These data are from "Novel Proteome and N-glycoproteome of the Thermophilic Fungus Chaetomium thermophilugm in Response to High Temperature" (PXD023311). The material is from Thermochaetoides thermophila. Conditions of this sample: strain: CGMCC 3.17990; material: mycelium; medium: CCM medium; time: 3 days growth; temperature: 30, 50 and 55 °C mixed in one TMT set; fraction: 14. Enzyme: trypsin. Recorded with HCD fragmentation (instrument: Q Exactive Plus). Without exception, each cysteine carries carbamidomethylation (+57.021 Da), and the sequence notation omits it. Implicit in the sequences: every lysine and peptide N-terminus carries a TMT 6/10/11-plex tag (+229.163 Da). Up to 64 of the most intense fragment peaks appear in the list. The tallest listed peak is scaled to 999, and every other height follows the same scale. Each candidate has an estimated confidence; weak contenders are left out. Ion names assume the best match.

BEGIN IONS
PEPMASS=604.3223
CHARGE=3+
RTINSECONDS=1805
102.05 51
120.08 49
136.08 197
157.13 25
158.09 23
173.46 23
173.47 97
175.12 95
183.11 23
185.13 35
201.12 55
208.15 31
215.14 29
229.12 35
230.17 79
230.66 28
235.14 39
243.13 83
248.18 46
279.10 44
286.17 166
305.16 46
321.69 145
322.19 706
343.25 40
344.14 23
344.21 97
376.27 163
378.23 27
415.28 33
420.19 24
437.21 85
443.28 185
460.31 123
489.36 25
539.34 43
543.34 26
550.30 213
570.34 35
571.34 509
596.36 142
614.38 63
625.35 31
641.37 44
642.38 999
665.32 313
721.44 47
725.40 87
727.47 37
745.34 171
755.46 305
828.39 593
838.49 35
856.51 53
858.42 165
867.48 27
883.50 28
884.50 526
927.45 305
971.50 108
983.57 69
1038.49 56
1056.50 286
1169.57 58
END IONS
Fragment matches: 642.38: b4 | 322.19: y2 | 828.39: y6 | 884.50: b6 | 571.34: b3 | 665.32: y5 | 755.46: b5 | 927.45: y7 | 1056.50: y8 | 550.30: y4 | 136.08: imm Y | 443.28: b2 | 344.21: b1 | 175.12: y1 | 437.21: y3 | 243.13: int. LE | 230.17: intact tag | 983.57: b7 | 614.38: a4 | 1169.57: y9 | 1038.49: y8-H2O | 201.12: int. EV-CO | 856.51: a6 | 102.05: imm E | 120.08: imm F | 305.16: y2-NH3 | 279.10: int. YD | 727.47: a5 | 185.13: int. AL | 229.12: int. EV | 415.28: a2 | 625.35: b4-NH3 | 215.14: int. LE-CO | 867.48: b6-NH3 | 543.34: a3 | 157.13: int. AL-CO | 420.19: y3-NH3 | 158.09: y1-NH3 | 344.14: int. DID
Best hit: NVQALEVYDIDFR
P(correct): 99%
Mods: only the fixed ones; Chemical formula: C79[13C]4H128N19[15N]O25; Precursor mass error: -0.7 ppm; Intensity explained: 77%; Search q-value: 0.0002; Protein match: Leucine rich repeat domain-containing protein (CTHT_0069340, G0SHA7); Protein's organism: Chaetomium thermophilum; Stretches of unproven order: none